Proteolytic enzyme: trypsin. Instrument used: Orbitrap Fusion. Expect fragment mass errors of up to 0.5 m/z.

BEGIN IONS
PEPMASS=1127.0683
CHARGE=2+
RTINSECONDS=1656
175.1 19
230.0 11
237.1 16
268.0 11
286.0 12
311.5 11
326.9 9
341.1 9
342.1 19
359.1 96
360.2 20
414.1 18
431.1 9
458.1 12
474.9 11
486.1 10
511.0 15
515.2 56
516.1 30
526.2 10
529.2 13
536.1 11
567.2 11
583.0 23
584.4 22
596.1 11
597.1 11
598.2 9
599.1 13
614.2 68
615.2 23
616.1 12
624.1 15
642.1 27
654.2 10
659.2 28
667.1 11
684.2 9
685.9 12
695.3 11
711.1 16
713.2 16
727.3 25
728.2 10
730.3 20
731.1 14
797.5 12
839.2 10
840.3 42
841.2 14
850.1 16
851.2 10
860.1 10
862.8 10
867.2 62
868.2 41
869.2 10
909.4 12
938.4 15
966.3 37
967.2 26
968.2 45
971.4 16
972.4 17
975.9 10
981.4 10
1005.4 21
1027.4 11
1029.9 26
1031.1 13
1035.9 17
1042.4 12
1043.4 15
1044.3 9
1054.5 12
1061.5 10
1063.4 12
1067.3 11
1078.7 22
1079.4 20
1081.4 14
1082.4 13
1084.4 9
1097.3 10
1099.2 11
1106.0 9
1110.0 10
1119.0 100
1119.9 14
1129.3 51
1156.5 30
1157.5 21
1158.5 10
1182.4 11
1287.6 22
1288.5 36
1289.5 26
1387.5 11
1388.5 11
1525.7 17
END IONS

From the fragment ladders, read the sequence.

The uncharged mass of the precursor at m/z 1127.0683 (2+) is 2252.122 Da.

y ions: C-terminus first, starting mass water plus a proton (19.018):
y1 175.1: +156.1 = R
y3 359.1: +184.0 = a gap, perhaps A + L/I, or P + S
y4 458.1: +99.0 = V
y5 515.2: +57.1 = G
y6 614.2: +99.0 = V
y7 727.3: +113.1 = L/I
y8 840.3: +113.0 = L/I
y9 971.4: +131.1 = M
y10 1042.4: +71.0 = A
y11 1156.5: +114.1 = N
y12 1287.6: +131.1 = M
Difference between MH+ and the last y ion: 965.5 = a gap of unknown composition

b ions, from the N-terminus, starting at a proton (1.007):
b 286.0: +285.0 = a gap, perhaps E + R, or V + W
b 414.1: +128.1 = K/Q
b 659.2: +245.1 = a gap, perhaps M + N
b 730.3: +71.1 = A
b 867.2: +136.9 = H
b 966.3: +99.1 = V
b 1097.3: +131.0 = M

Result: <gap 285.0>(K/Q)<gap 245.1>AHVMNAMLLVGV<gap 184.0>R, incomplete where a mass is shown. L = Leu or Ile.

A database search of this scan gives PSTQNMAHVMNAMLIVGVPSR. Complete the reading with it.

- PST: calculated 285.132, observed 285.0
- NM: calculated 245.083, observed 245.1
- PS: calculated 184.085, observed 184.0
The peptide's calculated mass is 2252.123 Da.

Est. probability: 0.99
Marked peaks: 175.1 = y1; 268.0 = b3-18; 286.0 = b3; 341.1 = y3-18; 342.1 = y3-17; 359.1 = y3; 360.2 = y3+i; 414.1 = b4; 458.1 = y4; 515.2 = y5; 614.2 = y6; 615.2 = y6+i; 642.1 = b6-17; 659.2 = b6; 713.2 = b7-17; 727.3 = y7; 728.2 = y7+i; 730.3 = b7; 839.2 = a8; 840.3 = y8; 841.2 = y8+i; 850.1 = b8-17; 851.2 = b8-17+i; 867.2 = b8; 868.2 = b8+i; 966.3 = b9; 967.2 = b9+i; 971.4 = y9; 1042.4 = y10; 1079.4 = b10-18; 1097.3 = b10; 1119.0 = p-17^2; 1156.5 = y11; 1157.5 = y11+i; 1287.6 = y12